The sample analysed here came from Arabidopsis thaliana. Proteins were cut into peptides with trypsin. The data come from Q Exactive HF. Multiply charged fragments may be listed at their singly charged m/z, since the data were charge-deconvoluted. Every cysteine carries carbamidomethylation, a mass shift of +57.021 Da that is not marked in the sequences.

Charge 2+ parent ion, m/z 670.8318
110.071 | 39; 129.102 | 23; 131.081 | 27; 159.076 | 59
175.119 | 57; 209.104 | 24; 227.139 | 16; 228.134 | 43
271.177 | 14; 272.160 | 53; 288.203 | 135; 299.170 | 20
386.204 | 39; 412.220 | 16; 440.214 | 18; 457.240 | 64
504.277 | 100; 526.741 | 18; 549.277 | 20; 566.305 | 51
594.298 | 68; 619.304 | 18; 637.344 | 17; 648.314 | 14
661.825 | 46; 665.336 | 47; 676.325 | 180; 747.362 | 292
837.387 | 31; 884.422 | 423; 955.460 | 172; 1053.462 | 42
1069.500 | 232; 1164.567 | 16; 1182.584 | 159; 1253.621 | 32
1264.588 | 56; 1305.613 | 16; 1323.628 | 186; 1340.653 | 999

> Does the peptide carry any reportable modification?
No, nothing to report.

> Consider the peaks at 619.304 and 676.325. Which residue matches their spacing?
The step is 57.021; glycine (G) has residue mass 57.021 and matches it.

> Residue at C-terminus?
Arginine, R.

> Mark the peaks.
175.119 [y1 +R] | 288.203 [y2 +L] | 504.277 [y4 +SE] | 619.304 [y5 +D] | 676.325 [y6 +G] | 747.362 [y7 +A] | 884.422 [y8 +H] | 955.460 [y9 +A] | 1069.500 [y10 +N] | 1182.584 [y11 +L] | 1253.621 [y12 +A] | 159.076 [b2 +SA] | 272.160 [b3 +L] | 386.204 [b4 +N] | 457.240 [b5 +A] | 594.298 [b6 +H] | 665.336 [b7 +A] | 837.387 [b9 +GD] | 1053.462 [b11 +SE] | 271.177 [y2-NH3] | 526.741 [y10-NH3++] | 1164.567 [y11-H2O] | 440.214 [b5-NH3] | 648.314 [b7-NH3] | 131.081 [a2] | 566.305 [a6] | 637.344 [a7] | 661.825 [precursor-H2O++] | 1340.653 [precursor] | 209.104 [int(AH)] | 228.134 [int(LN)] | 299.170 [int(ALN)] | 110.071 [immonium H]

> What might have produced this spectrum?
SALNAHAGDSELR (prob. 0.99)

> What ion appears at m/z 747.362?
m/z 747.362 represents y7, namely the last 7 residues (AGDSELR), charge 1+.